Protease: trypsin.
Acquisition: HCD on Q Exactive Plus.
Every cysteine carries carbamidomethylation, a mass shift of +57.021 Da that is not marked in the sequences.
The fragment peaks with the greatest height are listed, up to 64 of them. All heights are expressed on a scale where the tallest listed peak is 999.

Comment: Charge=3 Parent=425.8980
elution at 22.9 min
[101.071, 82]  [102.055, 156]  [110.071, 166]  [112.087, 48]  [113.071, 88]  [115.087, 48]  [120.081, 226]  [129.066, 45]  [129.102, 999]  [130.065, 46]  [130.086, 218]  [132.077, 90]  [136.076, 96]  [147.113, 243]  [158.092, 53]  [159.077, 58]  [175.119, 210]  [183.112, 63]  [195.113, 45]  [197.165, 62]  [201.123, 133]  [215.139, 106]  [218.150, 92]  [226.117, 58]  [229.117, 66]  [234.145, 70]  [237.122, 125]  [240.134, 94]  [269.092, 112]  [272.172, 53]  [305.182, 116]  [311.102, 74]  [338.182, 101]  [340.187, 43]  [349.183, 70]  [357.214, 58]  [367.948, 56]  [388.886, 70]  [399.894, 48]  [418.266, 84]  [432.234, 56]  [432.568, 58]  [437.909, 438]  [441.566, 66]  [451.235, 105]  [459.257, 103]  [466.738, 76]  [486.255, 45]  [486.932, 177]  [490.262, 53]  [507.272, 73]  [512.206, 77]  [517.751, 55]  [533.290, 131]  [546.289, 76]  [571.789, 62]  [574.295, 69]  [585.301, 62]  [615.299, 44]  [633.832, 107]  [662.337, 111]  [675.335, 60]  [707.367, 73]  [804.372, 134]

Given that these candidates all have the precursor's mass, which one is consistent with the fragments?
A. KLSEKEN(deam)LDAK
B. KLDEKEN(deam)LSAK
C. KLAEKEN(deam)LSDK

KLDEKEN(deam)LSAK, choice B. Matched b and y ion counts: 4 for A, 10 for B and 3 for C.

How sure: almost certain, 99%
Fragment matches: 129.102 y1-H2O | 147.113 y1 | 130.086 y1-NH3 | 102.055 Imm-E | 201.123 y2-NH3 | 533.290 y5 | 305.182 y3 | 662.337 y6 | 451.235 y8-H2O++ | 218.150 y2 | 418.266 y4 | 574.295 y10++ | 357.214 b3 | 517.751 y9++ | 486.255 b4 | 340.187 b3-NH3